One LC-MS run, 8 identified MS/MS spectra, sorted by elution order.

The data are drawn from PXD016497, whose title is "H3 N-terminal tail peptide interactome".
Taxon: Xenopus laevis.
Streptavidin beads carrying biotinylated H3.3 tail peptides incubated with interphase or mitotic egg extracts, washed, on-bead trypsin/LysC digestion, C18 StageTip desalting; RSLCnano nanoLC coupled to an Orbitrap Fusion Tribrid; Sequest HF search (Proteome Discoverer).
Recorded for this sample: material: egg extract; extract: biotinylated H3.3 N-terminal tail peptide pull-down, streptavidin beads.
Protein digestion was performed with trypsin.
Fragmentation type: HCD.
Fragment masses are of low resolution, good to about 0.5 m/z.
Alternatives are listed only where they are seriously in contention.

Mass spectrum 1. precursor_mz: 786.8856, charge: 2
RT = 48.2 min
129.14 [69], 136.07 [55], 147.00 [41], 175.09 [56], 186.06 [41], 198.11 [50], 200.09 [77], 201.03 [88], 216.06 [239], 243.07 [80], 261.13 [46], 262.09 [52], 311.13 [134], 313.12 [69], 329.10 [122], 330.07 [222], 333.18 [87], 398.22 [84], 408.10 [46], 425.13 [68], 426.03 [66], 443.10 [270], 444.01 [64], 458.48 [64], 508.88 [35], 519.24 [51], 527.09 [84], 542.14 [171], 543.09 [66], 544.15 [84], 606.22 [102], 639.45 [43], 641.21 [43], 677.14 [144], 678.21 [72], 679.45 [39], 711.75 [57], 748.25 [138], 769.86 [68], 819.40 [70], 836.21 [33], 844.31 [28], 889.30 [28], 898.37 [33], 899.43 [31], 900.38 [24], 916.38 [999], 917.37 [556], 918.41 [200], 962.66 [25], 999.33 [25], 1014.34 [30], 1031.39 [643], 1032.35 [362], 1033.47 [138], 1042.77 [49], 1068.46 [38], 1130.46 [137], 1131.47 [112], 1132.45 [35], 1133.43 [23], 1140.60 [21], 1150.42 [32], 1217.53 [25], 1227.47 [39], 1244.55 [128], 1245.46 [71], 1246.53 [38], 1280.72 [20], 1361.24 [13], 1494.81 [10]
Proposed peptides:
* [Acetyl]-ASQNVDPAAASSVASR 99%
Annotated peaks: 175.09: y1+; 262.09: y2+; 333.18: y3+; 519.24: y5+; 606.22: y6+; 677.14: y7+; 748.25: y8+; 819.40: y9+; 916.38: y10+; 1031.39: y11+; 1130.46: y12+; 1244.55: y13+; 201.03: b2+; 329.10: b3+; 443.10: b4+; 542.14: b5+; 898.37: y10-H2O+; 1014.34: y11-NH3+; 1227.47: y13-NH3+; 311.13: b3-H2O+; 425.13: b4-H2O+; 444.01: b4+ isotope; 543.09: b5+ isotope; 678.21: y7+ isotope; 917.37: y10+ isotope; 1032.35: y11+ isotope; 1131.47: y12+ isotope; 1245.46: y13+ isotope

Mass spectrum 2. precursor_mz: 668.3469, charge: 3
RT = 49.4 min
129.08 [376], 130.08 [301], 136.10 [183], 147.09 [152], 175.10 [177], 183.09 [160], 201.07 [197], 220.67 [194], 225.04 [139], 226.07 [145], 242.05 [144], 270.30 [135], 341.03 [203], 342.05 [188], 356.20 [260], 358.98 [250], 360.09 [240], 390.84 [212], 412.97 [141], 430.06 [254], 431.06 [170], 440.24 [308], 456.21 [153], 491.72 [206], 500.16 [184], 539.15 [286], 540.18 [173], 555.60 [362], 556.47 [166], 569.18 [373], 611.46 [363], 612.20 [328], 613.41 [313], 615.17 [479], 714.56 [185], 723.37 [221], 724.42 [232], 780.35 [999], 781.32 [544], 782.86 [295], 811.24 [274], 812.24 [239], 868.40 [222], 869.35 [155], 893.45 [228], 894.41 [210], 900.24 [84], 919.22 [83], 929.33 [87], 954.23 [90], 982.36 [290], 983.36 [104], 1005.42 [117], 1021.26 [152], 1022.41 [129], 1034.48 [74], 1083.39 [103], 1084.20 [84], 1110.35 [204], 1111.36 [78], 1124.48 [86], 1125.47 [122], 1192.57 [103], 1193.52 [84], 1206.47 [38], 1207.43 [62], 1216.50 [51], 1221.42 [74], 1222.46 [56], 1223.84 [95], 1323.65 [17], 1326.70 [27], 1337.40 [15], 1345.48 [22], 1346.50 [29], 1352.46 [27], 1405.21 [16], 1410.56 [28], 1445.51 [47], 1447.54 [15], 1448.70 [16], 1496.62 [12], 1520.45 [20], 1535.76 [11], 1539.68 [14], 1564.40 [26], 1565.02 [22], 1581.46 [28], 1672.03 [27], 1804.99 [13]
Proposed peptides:
* RPMDDPVGNQLGALVHQR 99%
Annotated peaks: 175.10: y1+; 440.24: y3+; 220.67: y3++; 539.15: y4+; 270.30: y4++; 723.37: y6+; 780.35: y7+; 390.84: y7++; 893.45: y8+; 1192.57: y11+; 500.16: b4+; 615.17: b5+; 811.24: b7+; 868.40: b8+; 982.36: b9+; 491.72: b9++; 1110.35: b10+; 555.60: b10++; 612.20: b11++; 782.86: b15++; 1206.47: b11-NH3+; 129.08: a1+; 226.07: a2+; 781.32: y7+ isotope; 869.35: b8+ isotope; 983.36: b9+ isotope; 1111.36: b10+ isotope; 1193.52: y11+ isotope

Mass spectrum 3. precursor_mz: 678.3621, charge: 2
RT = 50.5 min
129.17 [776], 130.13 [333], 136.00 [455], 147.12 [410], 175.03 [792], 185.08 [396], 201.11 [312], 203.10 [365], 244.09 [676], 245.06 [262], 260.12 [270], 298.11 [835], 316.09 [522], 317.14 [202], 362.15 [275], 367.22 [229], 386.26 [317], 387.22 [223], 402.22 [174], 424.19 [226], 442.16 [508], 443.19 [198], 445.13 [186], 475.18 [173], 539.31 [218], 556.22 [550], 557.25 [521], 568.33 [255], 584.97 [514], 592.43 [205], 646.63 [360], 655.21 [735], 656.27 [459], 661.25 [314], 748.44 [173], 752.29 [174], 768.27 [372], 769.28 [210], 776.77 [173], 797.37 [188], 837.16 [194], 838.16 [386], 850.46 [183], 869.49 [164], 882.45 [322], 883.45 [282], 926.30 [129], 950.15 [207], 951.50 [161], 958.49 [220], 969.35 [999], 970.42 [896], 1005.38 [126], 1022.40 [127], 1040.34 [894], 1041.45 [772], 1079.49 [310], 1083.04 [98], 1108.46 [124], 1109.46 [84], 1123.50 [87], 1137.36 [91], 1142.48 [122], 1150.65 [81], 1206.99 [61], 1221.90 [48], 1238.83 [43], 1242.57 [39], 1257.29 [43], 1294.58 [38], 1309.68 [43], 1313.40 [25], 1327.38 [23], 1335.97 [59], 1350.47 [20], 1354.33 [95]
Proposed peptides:
* DSLASNIVNPTPK 99%
Annotated peaks: 147.12: y1+; 244.09: y2+; 442.16: y4+; 556.22: y5+; 655.21: y6+; 768.27: y7+; 882.45: y8+; 969.35: y9+; 1040.34: y10+; 203.10: b2+; 316.09: b3+; 424.19: y4-H2O+; 539.31: y5-NH3+; 951.50: y9-H2O+; 1022.40: y10-H2O+; 185.08: b2-H2O+; 298.11: b3-H2O+; 175.03: a2+; 443.19: y4+ isotope; 769.28: y7+ isotope

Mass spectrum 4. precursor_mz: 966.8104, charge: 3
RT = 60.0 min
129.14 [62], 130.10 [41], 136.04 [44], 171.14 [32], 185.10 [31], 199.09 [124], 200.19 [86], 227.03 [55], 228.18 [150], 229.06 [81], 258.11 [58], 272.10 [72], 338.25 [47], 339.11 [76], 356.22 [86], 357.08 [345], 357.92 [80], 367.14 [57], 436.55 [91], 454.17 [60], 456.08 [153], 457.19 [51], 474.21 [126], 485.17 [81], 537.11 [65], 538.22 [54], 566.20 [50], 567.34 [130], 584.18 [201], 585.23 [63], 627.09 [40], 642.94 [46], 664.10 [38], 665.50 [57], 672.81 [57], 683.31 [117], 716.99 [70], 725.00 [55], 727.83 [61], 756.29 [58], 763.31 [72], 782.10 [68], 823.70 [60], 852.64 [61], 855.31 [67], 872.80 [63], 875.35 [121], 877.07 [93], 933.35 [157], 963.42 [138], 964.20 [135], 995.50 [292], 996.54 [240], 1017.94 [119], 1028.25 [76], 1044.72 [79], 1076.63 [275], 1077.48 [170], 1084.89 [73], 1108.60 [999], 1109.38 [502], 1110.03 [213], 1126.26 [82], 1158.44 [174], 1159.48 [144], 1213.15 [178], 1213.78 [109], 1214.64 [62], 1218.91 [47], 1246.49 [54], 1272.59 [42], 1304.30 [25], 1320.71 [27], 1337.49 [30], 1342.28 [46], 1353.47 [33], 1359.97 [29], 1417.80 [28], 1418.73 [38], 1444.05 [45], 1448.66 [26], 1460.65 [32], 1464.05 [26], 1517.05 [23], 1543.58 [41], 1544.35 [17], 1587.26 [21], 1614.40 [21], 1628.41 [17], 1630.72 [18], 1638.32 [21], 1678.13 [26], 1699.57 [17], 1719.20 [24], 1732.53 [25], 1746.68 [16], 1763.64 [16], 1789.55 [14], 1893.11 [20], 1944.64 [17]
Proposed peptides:
* VEQVQVPEPESSELEM[Oxidation]DNRLVAQQK 90%
Annotated peaks: 474.21: y4+; 1460.65: y12+; 1763.64: y15+; 995.50: y17++; 1108.60: y19++; 1158.44: y20++; 357.08: b3+; 456.08: b4+; 584.18: b5+; 683.31: b6+; 258.11: y2-NH3+; 339.11: b3-H2O+; 566.20: b5-H2O+; 763.31: b7-NH3+; 963.42: b17-H2O++ or b17-NH3++; 1213.15: b21++ or y21-H2O++; 357.92: b3+ isotope; 585.23: b5+ isotope

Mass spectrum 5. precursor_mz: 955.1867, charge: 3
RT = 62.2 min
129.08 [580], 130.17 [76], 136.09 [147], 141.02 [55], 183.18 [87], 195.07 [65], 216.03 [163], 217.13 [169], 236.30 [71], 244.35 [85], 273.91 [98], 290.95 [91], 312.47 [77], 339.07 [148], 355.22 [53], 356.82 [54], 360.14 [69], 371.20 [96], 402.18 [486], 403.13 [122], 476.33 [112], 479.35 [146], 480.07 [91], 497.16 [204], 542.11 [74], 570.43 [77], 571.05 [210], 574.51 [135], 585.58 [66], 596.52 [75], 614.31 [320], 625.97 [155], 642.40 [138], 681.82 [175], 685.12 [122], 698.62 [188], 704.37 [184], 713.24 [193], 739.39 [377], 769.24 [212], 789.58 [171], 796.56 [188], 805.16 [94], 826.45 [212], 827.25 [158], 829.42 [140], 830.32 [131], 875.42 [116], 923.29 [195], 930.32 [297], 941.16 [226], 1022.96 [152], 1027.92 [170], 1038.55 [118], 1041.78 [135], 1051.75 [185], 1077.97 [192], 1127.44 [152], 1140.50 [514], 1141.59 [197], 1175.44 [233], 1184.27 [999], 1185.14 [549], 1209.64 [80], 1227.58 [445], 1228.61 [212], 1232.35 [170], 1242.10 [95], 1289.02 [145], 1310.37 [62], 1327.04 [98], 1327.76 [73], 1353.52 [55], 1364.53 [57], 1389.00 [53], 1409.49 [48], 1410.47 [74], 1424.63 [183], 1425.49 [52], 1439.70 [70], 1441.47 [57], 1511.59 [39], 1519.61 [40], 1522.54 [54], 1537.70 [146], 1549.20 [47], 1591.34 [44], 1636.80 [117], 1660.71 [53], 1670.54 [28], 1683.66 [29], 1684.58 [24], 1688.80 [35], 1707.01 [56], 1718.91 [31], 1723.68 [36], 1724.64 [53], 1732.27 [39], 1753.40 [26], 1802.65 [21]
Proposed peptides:
* ASKPLPPAPASDEYLVSPITGEKIPASK 90%
Annotated peaks: 402.18: y4+; 829.42: y8+; 1140.50: y11+; 571.05: y11++; 1227.58: y12+; 614.31: y12++; 1439.70: y14+; 1051.75: y20++; 1184.27: y23++; 1289.02: y25++; 497.16: b5+; 1424.63: b14+; 713.24: b14++; 1537.70: b15+; 769.24: b15++; 1636.80: b16+; 1723.68: b17+; 129.08: y1-H2O+; 216.03: y2-H2O+; 1209.64: y12-H2O+; 1077.97: y21-H2O++; 141.02: b2-H2O+; 480.07: b5-NH3+; 1519.61: b15-H2O+; 930.32: y9+ or b10+; 136.09: Imm-Y; 403.13: y4+ isotope; 1141.59: y11+ isotope; 1228.61: y12+ isotope; 1425.49: b14+ isotope

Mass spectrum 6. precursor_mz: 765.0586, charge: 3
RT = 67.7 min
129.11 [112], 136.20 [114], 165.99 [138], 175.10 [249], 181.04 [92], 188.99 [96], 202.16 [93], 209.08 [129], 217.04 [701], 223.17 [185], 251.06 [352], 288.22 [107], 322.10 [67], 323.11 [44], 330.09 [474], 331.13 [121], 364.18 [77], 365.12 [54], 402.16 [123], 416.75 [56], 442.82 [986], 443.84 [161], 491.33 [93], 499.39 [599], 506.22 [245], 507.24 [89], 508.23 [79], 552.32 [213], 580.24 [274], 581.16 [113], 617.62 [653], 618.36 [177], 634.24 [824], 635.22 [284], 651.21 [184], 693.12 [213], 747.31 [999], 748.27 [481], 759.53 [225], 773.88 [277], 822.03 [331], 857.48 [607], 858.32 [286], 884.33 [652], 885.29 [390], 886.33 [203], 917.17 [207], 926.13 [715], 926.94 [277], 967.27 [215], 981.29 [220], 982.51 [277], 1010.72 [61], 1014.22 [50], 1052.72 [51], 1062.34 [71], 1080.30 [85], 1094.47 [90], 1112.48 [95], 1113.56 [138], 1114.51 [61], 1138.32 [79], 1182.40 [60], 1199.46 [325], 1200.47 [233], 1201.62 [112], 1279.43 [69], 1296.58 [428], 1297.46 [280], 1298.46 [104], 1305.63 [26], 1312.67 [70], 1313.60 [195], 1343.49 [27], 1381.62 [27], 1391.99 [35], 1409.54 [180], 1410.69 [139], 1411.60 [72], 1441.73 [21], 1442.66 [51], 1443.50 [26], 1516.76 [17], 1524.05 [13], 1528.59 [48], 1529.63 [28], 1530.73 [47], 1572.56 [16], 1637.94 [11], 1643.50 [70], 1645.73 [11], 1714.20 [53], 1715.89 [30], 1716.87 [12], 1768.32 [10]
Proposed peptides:
* SEILHANSELSDIHIQSMLR 99%
Annotated peaks: 175.10: y1+; 288.22: y2+; 506.22: y4+; 634.24: y5+; 747.31: y6+; 884.33: y7+; 442.82: y7++; 499.39: y8++; 1112.48: y9+; 1199.46: y10+; 1312.67: y11+; 1441.73: y12+; 822.03: y14++; 857.48: y15++; 926.13: y16++; 617.62: y16+++; 982.51: y17++; 693.12: y18+++; 217.04: b2+; 330.09: b3+; 580.24: b5+; 651.21: b6+; 981.29: b9+; 491.33: b9++; 1296.58: b12+; 1409.54: b13+; 773.88: b14++; 402.16: y3-NH3+; 1279.43: b12-NH3+; 188.99: a2+; 1094.47: b10+ or y9-H2O+; 507.24: y4+ isotope; 581.16: b5+ isotope; 635.22: y5+ isotope; 748.27: y6+ isotope; 885.29: y7+ isotope; 1200.47: y10+ isotope; 1297.46: b12+ isotope; 1410.69: b13+ isotope

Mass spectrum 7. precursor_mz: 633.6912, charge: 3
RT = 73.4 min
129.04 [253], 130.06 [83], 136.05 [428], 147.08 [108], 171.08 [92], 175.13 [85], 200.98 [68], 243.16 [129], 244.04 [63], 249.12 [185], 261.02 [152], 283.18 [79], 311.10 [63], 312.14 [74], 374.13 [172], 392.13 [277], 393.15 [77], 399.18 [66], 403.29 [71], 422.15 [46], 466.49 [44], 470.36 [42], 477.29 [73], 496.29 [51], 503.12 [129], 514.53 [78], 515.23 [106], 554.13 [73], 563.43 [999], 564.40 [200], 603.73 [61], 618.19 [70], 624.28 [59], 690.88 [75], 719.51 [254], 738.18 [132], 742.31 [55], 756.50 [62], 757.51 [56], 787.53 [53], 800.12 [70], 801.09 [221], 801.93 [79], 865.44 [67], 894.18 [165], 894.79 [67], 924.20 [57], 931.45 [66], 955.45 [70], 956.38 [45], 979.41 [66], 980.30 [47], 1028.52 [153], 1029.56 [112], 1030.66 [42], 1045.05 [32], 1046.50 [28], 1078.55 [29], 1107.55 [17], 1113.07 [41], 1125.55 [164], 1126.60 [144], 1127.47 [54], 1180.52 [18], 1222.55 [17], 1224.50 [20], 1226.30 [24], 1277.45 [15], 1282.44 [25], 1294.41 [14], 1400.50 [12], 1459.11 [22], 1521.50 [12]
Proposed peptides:
* LYDILGVPPGASVNDLKK 99%
Annotated peaks: 147.08: y1+; 503.12: y4+; 931.45: y9+; 466.49: y9++; 1028.52: y10+; 515.23: y10++; 1125.55: y11+; 563.43: y11++; 392.13: b3+; 618.19: b5+; 129.04: y1-H2O+; 374.13: b3-H2O+; 1078.55: b11-H2O+; 249.12: a2+; 136.05: Imm-Y; 393.15: b3+ isotope; 1029.56: y10+ isotope; 1126.60: y11+ isotope

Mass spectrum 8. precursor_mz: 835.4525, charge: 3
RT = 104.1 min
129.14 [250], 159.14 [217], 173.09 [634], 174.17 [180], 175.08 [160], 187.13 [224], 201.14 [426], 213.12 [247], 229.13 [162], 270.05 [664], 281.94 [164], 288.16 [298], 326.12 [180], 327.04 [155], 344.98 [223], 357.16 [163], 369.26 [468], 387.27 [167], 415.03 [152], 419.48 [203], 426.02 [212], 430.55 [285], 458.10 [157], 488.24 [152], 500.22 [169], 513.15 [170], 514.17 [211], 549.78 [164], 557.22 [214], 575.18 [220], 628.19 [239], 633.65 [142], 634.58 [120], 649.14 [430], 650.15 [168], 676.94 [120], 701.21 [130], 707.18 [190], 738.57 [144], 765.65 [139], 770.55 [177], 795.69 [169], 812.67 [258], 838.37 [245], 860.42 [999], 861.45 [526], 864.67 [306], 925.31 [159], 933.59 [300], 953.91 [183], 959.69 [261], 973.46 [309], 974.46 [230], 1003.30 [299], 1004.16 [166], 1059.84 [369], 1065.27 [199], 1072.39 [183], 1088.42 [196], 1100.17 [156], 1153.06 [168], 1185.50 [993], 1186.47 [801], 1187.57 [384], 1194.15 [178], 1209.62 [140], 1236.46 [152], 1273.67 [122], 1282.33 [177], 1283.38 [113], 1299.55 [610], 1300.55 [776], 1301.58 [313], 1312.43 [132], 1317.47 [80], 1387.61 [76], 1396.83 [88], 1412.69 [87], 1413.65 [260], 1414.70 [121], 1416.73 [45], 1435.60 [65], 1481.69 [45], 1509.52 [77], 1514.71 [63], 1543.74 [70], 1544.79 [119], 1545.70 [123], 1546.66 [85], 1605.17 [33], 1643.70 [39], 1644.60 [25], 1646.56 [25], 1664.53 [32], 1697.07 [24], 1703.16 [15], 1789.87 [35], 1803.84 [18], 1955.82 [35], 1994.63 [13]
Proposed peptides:
* SLSVLSSSTVMINPDIPEAFKLR 98%
Annotated peaks: 860.42: y7+; 973.46: y8+; 1088.42: y9+; 1185.50: y10+; 1299.55: y11+; 1412.69: y12+; 1543.74: y13+; 959.69: y17++; 1003.30: y18++; 1059.84: y19++; 1153.06: y21++; 1209.62: y22++; 201.14: b2+; 387.27: b4+; 500.22: b5+; 1416.73: b14+; 369.26: b4-H2O+; 1514.71: b15-NH3+; 173.09: a2+; 270.05: y2-H2O+ or b3-H2O+; 288.16: y2+ or b3+; 1100.17: b21-H2O++ or y20-H2O++; 861.45: y7+ isotope; 974.46: y8+ isotope; 1186.47: y10+ isotope